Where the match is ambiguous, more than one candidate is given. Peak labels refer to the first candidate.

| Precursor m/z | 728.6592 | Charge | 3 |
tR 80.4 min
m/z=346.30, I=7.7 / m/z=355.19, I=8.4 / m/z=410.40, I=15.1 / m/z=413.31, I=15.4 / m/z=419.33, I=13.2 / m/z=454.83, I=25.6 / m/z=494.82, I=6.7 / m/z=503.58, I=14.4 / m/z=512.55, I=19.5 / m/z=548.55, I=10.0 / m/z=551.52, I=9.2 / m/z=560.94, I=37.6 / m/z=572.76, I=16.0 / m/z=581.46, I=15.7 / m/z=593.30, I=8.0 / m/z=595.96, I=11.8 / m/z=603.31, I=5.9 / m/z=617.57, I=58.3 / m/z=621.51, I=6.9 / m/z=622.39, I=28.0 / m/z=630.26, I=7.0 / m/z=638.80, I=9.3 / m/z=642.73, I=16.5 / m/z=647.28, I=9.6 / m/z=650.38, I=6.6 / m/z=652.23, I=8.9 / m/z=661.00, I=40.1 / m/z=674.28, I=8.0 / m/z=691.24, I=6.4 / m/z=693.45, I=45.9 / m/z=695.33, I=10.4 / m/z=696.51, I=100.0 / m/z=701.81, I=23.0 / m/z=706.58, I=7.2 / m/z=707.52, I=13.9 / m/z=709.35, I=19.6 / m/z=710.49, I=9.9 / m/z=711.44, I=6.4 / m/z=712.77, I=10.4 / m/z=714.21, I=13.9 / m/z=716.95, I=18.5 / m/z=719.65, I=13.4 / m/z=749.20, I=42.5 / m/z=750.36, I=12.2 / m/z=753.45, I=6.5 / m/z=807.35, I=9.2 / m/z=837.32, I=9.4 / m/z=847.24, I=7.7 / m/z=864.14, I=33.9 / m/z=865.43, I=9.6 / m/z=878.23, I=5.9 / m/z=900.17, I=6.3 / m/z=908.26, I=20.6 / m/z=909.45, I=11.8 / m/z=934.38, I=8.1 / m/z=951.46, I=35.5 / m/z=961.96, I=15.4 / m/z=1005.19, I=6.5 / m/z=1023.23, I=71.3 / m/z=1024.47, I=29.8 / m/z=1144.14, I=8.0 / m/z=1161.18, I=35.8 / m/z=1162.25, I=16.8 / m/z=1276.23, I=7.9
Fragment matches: 652.23 y5 | 749.20 y6 +P | 864.14 y7 +D | 951.46 y8 +S | 1161.18 y10 +PL | 1276.23 y11 +D | 622.39 b4 | 709.35 b5 +S | 837.32 b6 +Q | 908.26 b7 +A | 1023.23 b8 +D | 560.94 b9++ +P | 617.57 b10++ +L | 661.00 b11++ +S | 961.96 b16++ | 847.24 y7-NH3 | 691.24 b5-H2O | 710.49 b5 isotope | 750.36 y6 isotope | 909.45 b7 isotope | 1162.25 y10 isotope
Top hit: (+229.16)-SFSASQADPLSDPDQM(+15.99)NE (90%); alternatively (+229.16)-SFSASQADPLSDP(+15.99)DQMNE (10%)
Molecular formula: C87[13C]4H139N22[15N]O37S; Cleavages seen: 11 of 17; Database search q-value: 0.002; Order not fixed by the main ion series: S1-A4, D14-M16, N17-E18

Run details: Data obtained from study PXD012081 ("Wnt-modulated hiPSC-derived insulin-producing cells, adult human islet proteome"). Sample origin: Homo sapiens. The sample: run type: fraction series; material: hiPSC-derived pancreatic endocrine cells and adult pancreatic islets (mixed in TMT pool); extract: basic pH reversed-phase peptide fraction. The protease used was trypsin. Instrument = Orbitrap Fusion; fragmentation = CID. Expect fragment mass errors of up to 0.5 m/z.